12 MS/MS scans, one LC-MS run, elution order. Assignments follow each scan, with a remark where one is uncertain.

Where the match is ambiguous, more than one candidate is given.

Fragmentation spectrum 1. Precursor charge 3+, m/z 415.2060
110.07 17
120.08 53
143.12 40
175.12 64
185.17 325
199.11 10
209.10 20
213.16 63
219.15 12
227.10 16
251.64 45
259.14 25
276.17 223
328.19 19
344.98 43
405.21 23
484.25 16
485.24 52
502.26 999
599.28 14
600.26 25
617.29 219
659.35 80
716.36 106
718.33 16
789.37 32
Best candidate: FVAHAAC[+57.0215]NTPR
Confidence: 90%
Also possible: none
Elemental formula: C53H82N18O15S
Precursor error: +2.7 ppm
Backbone bonds with an ion: 3 of 10
Fragment ions:
110.07	imm. H
120.08	imm. F
175.12	y(1)+
219.15	a(2)+
718.33	y(6)+
789.37	y(7)+
Probably mixed in: IVDPETR, charge 2, m/z 415.23; its peaks: b(2)+ 213.16, y(2)+ 276.17, b(3)+ 328.19, y(3)+ 405.21, y(4)+ 502.26, y(5)+ 617.29, y(6)+ 716.36

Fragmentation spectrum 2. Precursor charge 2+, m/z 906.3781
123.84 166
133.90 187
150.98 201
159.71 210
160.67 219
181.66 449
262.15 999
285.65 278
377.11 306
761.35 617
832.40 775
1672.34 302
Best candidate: M[+15.9949]NDSNDTSVAGGAAGADSR
Confidence: 60%
Also possible: something unlisted, probability 40%
Fragment ions:
262.15	y(2)+
377.11	b(3)+
761.35	y(9)+
832.40	y(10)+

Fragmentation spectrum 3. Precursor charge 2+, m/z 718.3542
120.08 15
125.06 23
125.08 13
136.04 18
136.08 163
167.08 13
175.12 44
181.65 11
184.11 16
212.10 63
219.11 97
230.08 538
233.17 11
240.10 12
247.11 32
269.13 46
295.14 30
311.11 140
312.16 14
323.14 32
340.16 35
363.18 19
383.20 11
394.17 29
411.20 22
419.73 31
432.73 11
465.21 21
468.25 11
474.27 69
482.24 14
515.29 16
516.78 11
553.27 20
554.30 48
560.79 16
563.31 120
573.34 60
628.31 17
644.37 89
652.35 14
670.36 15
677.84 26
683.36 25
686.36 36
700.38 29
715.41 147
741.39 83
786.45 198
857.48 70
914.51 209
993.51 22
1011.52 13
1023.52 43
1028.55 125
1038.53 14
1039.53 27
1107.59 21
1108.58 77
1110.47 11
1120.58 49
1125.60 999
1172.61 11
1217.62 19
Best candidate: YM[+15.9949]PNGAAAAVGLER
Confidence: 99%
Also possible: none
Elemental formula: C61H98N18O20S
Precursor error: +0.9 ppm
Backbone bonds with an ion: 10 of 13
Fragment ions:
136.08	imm. Y
175.12	y(1)+
184.11	int PN-CO
212.10	int PN
247.11	b(2)-CH4SO+
269.13	int PNG
311.11	b(2)+
340.16	int PNGA
411.20	int PNGAA
474.27	y(4)+
482.24	int PNGAAA
554.30	y(12)-H2O++
563.31	y(12)++
573.34	y(5)+
628.31	y(13)-NH3++
644.37	y(6)+
686.36	precursor-CH4SO++
715.41	y(7)+
786.45	y(8)+
857.48	y(9)+
914.51	y(10)+
1011.52	y(11)-NH3+
1028.55	y(11)+
1107.59	y(12)-H2O+
1108.58	y(12)-NH3+
1125.60	y(12)+
Probably mixed in: IDIRGDAPPPPPGQPEPGVSR, charge 3, m/z 718.05; its peaks: y(5)+ 515.29, b(7)+ 741.39, y(10)+ 1023.52, y(11)+ 1120.58, y(12)+ 1217.62

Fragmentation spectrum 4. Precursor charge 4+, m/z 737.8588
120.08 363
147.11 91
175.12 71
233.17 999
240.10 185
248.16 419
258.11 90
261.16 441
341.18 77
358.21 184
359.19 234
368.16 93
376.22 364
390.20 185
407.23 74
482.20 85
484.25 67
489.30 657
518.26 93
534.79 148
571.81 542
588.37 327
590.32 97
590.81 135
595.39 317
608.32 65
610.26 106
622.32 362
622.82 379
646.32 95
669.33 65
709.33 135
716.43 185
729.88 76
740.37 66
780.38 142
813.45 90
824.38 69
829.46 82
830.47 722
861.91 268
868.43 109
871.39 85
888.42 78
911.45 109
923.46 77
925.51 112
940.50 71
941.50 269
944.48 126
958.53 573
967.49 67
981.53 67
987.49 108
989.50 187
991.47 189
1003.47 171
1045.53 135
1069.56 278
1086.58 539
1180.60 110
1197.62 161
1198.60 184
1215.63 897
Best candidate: AGRDPATAQVC[+57.0215]VYSSAGDPATLHEYRR
Confidence: 90%
Also possible: none
Elemental formula: C124H194N40O42S
Precursor error: +2.2 ppm
Backbone bonds with an ion: 9 of 26
Fragment ions:
175.12	y(1)+
484.25	b(10)++
571.81	y(9)++
669.33	b(7)+
740.37	b(8)+
780.38	y(14)++
861.91	y(15)++
868.43	b(9)+
911.45	y(16)++
967.49	b(10)+
991.47	y(17)++
Probably mixed in: FLEQQNQVLQTK, charge 2, m/z 738.40; its peaks: y(1)+ 147.11, y(2)+ 248.16, b(2)+ 261.16, y(3)+ 376.22, b(3)+ 390.20, y(4)+ 489.30, b(4)+ 518.26, y(5)+ 588.37, b(5)+ 646.32, y(6)+ 716.43, y(7)+ 830.47, b(7)+ 888.42, y(8)+ 958.53, b(8)+ 987.49, y(10)+ 1215.63

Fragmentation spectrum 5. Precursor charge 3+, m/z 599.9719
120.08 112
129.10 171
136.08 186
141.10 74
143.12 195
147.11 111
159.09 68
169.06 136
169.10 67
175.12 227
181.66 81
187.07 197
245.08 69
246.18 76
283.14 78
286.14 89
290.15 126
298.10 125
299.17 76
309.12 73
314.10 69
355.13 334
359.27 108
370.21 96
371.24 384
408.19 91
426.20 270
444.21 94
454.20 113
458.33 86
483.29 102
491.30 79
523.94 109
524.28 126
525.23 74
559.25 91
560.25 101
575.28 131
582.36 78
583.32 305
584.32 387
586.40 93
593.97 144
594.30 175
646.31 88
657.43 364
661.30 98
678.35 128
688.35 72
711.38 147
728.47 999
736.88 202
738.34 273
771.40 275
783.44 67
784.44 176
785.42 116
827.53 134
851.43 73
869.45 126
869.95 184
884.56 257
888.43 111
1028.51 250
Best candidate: QQWSGRPGAALGEAVDR
Confidence: 90%
Also possible: none
Elemental formula: C76H120N26O25
Precursor error: +1.2 ppm
Backbone bonds with an ion: 5 of 16
Fragment ions:
159.09	imm. W
175.12	y(1)+
290.15	y(2)+
593.97	precursor-H2O+++
594.30	precursor-H2O+++ 13C
646.31	y(6)+
678.35	y(14)++
771.40	y(15)++
Probably mixed in: EGEGVAAQVLVK, charge 2, m/z 600.34; its peaks: y(1)+ 147.11, b(2)+ 187.07, y(2)+ 246.18, y(3)+ 359.27, y(4)+ 458.33, y(5)+ 586.40, y(6)+ 657.43, y(7)+ 728.47, y(8)+ 827.53, y(9)+ 884.56

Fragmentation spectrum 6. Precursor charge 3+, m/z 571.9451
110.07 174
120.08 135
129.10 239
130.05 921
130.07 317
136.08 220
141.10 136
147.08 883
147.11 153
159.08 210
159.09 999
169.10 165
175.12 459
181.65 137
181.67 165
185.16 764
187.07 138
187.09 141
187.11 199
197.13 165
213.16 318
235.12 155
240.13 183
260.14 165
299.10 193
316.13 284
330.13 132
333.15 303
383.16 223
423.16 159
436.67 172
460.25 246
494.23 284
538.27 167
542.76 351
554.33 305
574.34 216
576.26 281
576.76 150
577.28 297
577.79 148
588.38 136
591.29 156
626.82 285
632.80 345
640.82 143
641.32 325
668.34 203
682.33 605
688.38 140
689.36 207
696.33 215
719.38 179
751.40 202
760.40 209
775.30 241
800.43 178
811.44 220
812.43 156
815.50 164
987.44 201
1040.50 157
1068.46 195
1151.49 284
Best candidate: VLGEC[+57.0215]HPHGPPVTWQ
Confidence: 99%
Also possible: none
Elemental formula: C77H112N22O21S
Precursor error: +2.4 ppm
Backbone bonds with an ion: 8 of 14
Fragment ions:
110.07	imm. H
130.05	y(1)-NH3+
147.08	y(1)+
159.09	imm. W
185.16	a(2)+
213.16	b(2)+
316.13	y(2)-NH3+
333.15	y(2)+
494.23	b(9)++
542.76	b(10)++
591.29	b(11)++
640.82	b(12)++
682.33	b(13)-H2O++
696.33	b(6)+
987.44	b(9)+

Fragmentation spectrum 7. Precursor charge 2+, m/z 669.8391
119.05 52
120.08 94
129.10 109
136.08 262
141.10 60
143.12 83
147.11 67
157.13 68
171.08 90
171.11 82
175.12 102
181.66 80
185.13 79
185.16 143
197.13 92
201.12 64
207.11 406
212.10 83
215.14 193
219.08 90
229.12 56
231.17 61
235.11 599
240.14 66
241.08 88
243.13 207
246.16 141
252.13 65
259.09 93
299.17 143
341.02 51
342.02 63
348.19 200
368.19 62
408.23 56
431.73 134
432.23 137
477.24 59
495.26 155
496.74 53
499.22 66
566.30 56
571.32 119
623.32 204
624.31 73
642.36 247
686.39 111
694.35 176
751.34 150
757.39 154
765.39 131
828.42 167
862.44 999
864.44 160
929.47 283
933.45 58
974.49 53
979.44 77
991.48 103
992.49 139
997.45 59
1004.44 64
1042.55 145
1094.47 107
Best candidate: YALEPAAGASGFGK
Confidence: 99%
Also possible: none
Elemental formula: C61H91N15O19
Precursor error: +1.6 ppm
Backbone bonds with an ion: 10 of 13
Fragment ions:
120.08	imm. F
129.10	y(1)-H2O+
136.08	imm. Y
147.11	y(1)+
157.13	int AL-CO
185.13	int AL
207.11	a(2)+
215.14	int LE-CO
235.11	b(2)+
240.14	int PAA
243.13	int LE
348.19	b(3)+
368.19	int PAAGA
408.23	y(4)+
431.73	y(10)++
432.23	y(10)++ 13C
477.24	b(4)+
495.26	y(5)+
566.30	y(6)+
623.32	y(7)+
694.35	y(8)+
765.39	y(9)+
862.44	y(10)+
991.48	y(11)+

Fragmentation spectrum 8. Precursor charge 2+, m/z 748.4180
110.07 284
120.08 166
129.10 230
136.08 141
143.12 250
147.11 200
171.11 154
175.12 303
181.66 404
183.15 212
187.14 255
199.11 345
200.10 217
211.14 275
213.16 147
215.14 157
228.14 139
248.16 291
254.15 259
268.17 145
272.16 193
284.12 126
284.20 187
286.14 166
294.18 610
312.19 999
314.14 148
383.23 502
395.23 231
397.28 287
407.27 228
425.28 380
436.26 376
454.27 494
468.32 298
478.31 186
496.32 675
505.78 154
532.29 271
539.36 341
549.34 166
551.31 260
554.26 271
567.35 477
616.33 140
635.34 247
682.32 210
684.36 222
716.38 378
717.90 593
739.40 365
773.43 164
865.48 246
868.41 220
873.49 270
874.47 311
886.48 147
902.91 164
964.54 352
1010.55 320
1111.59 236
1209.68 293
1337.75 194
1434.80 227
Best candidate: GLTLTHELVHFTK
Confidence: 99%
Also possible: none
Elemental formula: C69H110N18O19
Precursor error: +1.3 ppm
Backbone bonds with an ion: 10 of 12
Fragment ions:
110.07	imm. H
120.08	imm. F
129.10	y(1)-H2O+
143.12	a(2)+
147.11	y(1)+
171.11	b(2)+
248.16	y(2)+
254.15	b(3)-H2O+
272.16	b(3)+
395.23	y(3)+
505.78	y(8)++
532.29	y(4)+
551.31	b(10)++
739.40	precursor-H2O++
865.48	b(8)+
873.49	y(7)+
964.54	b(9)+
1010.55	y(8)+
1111.59	y(9)+

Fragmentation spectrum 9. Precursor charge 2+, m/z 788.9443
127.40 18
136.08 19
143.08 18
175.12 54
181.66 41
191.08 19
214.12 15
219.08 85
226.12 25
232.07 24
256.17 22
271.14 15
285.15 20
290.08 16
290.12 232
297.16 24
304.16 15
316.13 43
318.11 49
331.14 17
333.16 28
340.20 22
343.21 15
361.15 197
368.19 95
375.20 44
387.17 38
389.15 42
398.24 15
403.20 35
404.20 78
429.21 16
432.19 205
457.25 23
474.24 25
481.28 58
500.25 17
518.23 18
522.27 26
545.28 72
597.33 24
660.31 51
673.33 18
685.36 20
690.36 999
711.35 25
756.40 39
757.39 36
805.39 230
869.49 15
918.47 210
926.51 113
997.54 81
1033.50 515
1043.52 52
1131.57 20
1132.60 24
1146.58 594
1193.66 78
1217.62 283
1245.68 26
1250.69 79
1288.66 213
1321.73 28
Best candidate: AAIAGPVAGLAEVNPAR
Confidence: 90%
Also possible: none
Elemental formula: C69H117N21O21
Precursor error: +0.5 ppm
Backbone bonds with an ion: 13 of 16
Fragment ions:
143.08	b(2)+
175.12	y(1)+
256.17	b(3)+
343.21	y(3)+
457.25	y(4)+
481.28	b(6)+
597.33	y(12)++
685.36	y(6)+
756.40	y(7)+
869.49	y(8)+
926.51	y(9)+
997.54	y(10)+
1193.66	y(12)+
1250.69	y(13)+
1321.73	y(14)+
Probably mixed in: AAM[+15.9949]AALDIDPAFAER, charge 2, m/z 789.39; its peaks: b(3)+ 290.12, y(2)+ 304.16, b(4)+ 361.15, y(3)+ 375.20, b(5)+ 432.19, y(4)+ 522.27, b(6)+ 545.28, b(7)+ 660.31, y(6)+ 690.36, y(7)+ 805.39, y(8)+ 918.47, y(9)+ 1033.50, y(10)+ 1146.58, y(11)+ 1217.62, y(12)+ 1288.66

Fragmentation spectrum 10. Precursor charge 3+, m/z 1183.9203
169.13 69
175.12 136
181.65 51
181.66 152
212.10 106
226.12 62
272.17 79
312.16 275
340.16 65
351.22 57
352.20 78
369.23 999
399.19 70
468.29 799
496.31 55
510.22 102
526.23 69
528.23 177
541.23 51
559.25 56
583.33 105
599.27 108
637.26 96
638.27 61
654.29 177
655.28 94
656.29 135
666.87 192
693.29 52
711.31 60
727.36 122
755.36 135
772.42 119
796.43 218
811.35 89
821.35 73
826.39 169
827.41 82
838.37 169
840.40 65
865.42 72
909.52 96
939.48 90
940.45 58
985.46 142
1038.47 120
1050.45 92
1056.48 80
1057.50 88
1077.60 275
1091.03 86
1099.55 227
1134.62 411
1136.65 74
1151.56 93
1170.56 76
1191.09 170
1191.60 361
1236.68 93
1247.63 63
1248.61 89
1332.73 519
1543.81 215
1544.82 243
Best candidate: TEPVDSEAGVALPSPQNGEQPNPTGPALNVDVPPR
Confidence: 90%
Also possible: none
Elemental formula: C152H241N43O55
Precursor error: +0.2 ppm
Backbone bonds with an ion: 14 of 34
Fragment ions:
175.12	y(1)+
212.10	int PN
226.12	int PQ
272.17	y(2)+
312.16	int PVD
340.16	int PQN
352.20	y(3)-NH3+
369.23	y(3)+
399.19	int PVDS
468.29	y(4)+
526.23	int PQNGE
528.23	int PVDSE
583.33	y(5)+
599.27	int PVDSEA
654.29	int PQNGEQ
666.87	y(13)++
772.42	y(15)++
796.43	y(7)+
811.35	b(8)-H2O+
909.52	y(8)+
985.46	b(10)+
1038.47	b(11)-H2O+
1056.48	b(11)+
1077.60	y(10)+
1134.62	y(11)+
1151.56	b(12)-H2O+
1191.09	y(23)++
1191.60	y(23)++ 13C
1247.63	y(24)++
1248.61	b(13)-H2O+
1332.73	y(13)+
1543.81	y(15)+
1544.82	y(15)+ 13C

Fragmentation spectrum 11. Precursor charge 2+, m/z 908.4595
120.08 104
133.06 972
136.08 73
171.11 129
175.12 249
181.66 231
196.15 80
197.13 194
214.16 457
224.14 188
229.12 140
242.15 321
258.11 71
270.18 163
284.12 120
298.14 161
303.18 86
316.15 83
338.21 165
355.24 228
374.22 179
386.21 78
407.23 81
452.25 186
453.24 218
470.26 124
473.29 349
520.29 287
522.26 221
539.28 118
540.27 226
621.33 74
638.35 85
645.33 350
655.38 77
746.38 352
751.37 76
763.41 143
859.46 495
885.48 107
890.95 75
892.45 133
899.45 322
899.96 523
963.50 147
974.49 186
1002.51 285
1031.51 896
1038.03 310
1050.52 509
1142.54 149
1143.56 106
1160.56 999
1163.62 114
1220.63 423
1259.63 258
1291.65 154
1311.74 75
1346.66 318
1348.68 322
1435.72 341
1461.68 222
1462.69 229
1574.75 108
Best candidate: QLLDSVEGDLTGDVAQR
Confidence: 99%
Also possible: none
Elemental formula: C75H126N22O30
Precursor error: +1.9 ppm
Backbone bonds with an ion: 14 of 16
Fragment ions:
171.11	int VA
175.12	y(1)+
214.16	a(2)+
224.14	b(2)-H2O+
229.12	int LD
242.15	b(2)+
298.14	int LDS-H2O
303.18	y(2)+
316.15	int LDS
338.21	b(3)-NH3+
355.24	b(3)+
374.22	y(3)+
452.25	b(4)-H2O+
453.24	b(4)-NH3+
470.26	b(4)+
473.29	y(4)+
539.28	b(5)-H2O+
540.27	b(5)-NH3+
638.35	b(6)-H2O+
645.33	y(6)+
746.38	y(7)+
859.46	y(8)+
899.45	precursor-H2O++
899.96	precursor-NH3++
974.49	y(9)+
1031.51	y(10)+
1142.54	y(11)-H2O+
1160.56	y(11)+
1259.63	y(12)+
1346.66	y(13)+
1461.68	y(14)+
1462.69	y(14)+ 13C
1574.75	y(15)+

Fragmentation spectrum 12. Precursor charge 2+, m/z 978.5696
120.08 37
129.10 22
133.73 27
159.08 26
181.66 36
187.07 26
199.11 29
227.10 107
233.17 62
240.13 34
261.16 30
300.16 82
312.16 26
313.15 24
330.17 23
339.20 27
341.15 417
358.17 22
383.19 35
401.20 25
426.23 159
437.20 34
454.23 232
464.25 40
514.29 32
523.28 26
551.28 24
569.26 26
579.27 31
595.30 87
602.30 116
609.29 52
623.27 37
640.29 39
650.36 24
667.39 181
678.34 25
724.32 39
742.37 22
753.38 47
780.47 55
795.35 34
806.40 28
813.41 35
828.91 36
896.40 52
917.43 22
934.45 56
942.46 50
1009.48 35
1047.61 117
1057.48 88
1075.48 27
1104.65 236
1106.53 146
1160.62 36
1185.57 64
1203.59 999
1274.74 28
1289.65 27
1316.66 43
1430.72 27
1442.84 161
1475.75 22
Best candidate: AIDLTPAAVGPAVIPPANLR
Confidence: 85%
Also possible: something unlisted, probability 15%
Elemental formula: C89H150N24O25
Precursor error: +2.2 ppm
Backbone bonds with an ion: 6 of 19
Fragment ions:
300.16	b(3)+
514.29	b(5)+
650.36	y(6)-NH3+
667.39	y(6)+
780.47	y(7)+
1104.65	y(11)+
1274.74	y(13)+
1442.84	y(15)+
Probably mixed in: DAIPENLPPLTADFAEDK, charge 2, m/z 978.48; its peaks: b(2)+ 187.07, y(5)+ 609.29, b(6)+ 640.29, y(6)+ 724.32, y(7)+ 795.35, y(8)+ 896.40, y(9)+ 1009.48, y(10)+ 1106.53, y(11)+ 1203.59, y(13)+ 1430.72

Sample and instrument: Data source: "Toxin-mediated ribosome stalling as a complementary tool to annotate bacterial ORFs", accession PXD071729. The sample was prepared from Mycobacterium tuberculosis H37Rv. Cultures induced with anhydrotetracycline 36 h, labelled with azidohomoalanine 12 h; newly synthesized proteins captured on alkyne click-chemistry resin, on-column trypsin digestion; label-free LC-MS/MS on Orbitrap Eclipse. Digestion of the proteins employed trypsin. The mass spectrometer used for acquisition was Orbitrap Eclipse.